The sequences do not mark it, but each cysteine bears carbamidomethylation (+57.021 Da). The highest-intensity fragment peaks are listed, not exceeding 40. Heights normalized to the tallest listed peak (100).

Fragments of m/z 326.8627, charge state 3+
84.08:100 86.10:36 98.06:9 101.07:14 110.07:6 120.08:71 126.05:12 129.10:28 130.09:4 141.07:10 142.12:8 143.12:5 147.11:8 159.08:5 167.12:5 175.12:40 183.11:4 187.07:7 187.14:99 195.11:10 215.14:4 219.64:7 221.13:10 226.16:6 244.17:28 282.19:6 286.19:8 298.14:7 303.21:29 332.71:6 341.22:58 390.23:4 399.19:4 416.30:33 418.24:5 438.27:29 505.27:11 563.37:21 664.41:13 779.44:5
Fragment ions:
175.12: y1 +R
303.21: y2 +K
416.30: y3 +I
563.37: y4 +F
282.19: y4++
664.41: y5 +T
332.71: y5++
779.44: y6 +D
390.23: y6++
286.19: y2-NH3
183.11: b2-NH3
298.14: b3-NH3
399.19: b4-NH3
84.08: K-NH3 immonium
86.10: L/I immonium
120.08: F immonium
Peptide: KADTFIKR
Confidence in the match: 99%
Runners-up: none
Modified residues: none | Taxon: Toxoplasma gondii | Observed mass: 977.566 Da | Order not fixed by the main ion series: K1-A2

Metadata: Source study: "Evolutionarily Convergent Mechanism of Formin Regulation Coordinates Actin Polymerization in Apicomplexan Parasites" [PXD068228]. Sample origin: Toxoplasma gondii ME49. Sample details: strain: ME49; extract: in-gel tryptic digest. The protein sample was treated with trypsin for digestion. Mass spectrometer: Orbitrap Eclipse.